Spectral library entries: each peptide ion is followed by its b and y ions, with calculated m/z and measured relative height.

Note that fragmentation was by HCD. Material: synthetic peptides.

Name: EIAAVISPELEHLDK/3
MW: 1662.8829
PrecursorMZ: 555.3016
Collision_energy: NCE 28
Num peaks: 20
147.113 5 y1
243.134 14 b2
262.140 5 y2
314.171 3 b3
375.224 3 y3
385.208 4 b4
484.277 2 b5
490.756 100 y8^2+
512.283 7 y4
534.272 80 y9^2+
590.814 45 y10^2+
640.348 24 y11^2+
641.325 7 y5
675.867 13 y12^2+
711.385 17 y13^2+
754.409 9 y6
883.452 8 y7
980.505 52 y8
1067.537 52 y9
1180.621 13 y10

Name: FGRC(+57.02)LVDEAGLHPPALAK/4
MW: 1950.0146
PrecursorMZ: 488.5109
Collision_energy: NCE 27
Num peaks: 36
147.113 10 y1
218.150 4 y2
261.118 2 b4^2+
298.692 12 y6^2+
317.660 9 b5^2+
331.234 2 y3
361.198 1 b3
367.194 7 b6^2+
367.221 7 y7^2+
406.887 2 y12^3+
424.708 8 b7^2+
439.910 2 y13^3+
452.274 13 y9^2+
452.556 1 b12^3+
487.793 33 y10^2+
489.229 9 b8^2+
499.324 4 y5
521.229 4 b4
552.314 19 y11^2+
553.258 1 b10^2+
582.982 2 y16^3+
596.377 37 y6
601.989 13 y17^3+
602.310 16 b17^3+
609.828 100 y12^2+
634.313 24 b5
659.362 12 y13^2+
678.330 3 b12^2+
733.381 9 b6
733.436 7 y7
810.901 3 b15^2+
846.520 1 y8
848.408 3 b7
867.443 2 b16^2+
1105.510 1 b10
1218.594 1 b11

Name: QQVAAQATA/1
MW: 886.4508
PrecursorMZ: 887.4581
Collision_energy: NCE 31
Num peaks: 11
191.103 9 y2
257.124 100 b2
356.193 70 b3
390.198 12 y4
427.230 49 b4
498.267 58 b5
532.273 7 y6
626.326 35 b6
631.341 9 y7
697.363 21 b7
798.410 9 b8